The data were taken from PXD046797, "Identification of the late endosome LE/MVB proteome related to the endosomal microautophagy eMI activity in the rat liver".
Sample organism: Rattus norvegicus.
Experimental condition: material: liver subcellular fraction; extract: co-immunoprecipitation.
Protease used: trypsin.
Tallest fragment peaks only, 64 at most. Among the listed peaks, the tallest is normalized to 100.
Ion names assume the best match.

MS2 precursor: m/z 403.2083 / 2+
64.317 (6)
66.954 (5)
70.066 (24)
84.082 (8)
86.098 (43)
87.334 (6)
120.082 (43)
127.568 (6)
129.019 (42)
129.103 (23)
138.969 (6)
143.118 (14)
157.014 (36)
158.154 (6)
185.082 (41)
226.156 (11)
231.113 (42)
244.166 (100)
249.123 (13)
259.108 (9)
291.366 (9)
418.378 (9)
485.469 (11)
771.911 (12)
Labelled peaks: no assignments
ID: no confident match